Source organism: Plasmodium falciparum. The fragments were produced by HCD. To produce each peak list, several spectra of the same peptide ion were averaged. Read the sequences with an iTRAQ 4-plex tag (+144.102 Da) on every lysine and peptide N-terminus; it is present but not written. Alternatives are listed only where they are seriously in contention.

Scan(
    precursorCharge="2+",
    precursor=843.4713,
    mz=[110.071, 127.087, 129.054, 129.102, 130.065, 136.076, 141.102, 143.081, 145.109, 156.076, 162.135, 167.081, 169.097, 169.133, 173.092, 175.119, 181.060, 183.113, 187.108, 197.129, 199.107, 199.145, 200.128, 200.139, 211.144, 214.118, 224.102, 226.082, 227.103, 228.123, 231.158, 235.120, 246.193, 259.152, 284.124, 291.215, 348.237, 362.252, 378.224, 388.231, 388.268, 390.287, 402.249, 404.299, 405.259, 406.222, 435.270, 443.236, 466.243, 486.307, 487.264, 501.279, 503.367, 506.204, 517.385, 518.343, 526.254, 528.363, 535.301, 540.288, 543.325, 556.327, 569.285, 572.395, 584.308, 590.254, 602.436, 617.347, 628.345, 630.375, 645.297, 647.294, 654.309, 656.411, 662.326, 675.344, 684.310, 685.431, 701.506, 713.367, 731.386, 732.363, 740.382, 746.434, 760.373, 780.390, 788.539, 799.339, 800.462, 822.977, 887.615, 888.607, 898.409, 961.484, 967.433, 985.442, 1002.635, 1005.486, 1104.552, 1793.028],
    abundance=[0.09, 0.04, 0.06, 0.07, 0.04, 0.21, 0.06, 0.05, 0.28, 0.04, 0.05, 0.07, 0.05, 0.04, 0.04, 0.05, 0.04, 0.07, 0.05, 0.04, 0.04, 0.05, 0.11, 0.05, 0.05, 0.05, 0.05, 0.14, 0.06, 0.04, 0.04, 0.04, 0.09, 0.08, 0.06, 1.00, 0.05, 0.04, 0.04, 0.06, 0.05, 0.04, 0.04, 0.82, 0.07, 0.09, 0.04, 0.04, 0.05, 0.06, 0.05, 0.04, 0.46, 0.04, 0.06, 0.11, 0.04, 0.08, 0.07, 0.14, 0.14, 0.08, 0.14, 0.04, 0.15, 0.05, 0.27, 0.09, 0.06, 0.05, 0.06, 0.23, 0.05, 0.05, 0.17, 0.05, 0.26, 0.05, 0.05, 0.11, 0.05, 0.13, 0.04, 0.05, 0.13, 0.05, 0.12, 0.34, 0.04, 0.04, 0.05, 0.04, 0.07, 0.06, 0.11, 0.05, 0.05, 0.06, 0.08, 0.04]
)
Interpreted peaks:
- 291.215: y1 +K
- 404.299: y2 +I
- 503.367: y3 +V
- 602.436: y4 +V
- 701.506: y5 +V
- 788.539: y6 +S
- 887.615: y7 +V
- 1002.635: y8 +D
- 259.152: b1 +N
- 406.222: b2 +F
- 569.285: b3 +Y
- 684.310: b4 +D
- 799.339: b5 +D
- 898.409: b6 +V
- 985.442: b7 +S
- 967.433: b7-H2O
- 231.158: a1
- 378.224: a2
- 169.097: internal VS-H2O
- 187.108: internal VS
- 199.145: internal VV
- 136.076: Y immonium
- 145.109: tag ion
- 888.607: y7 iso1
Assignment: NFYDDVSVVVIK 99%
Explained intensity: 49%
Residues whose order the peaks leave open: none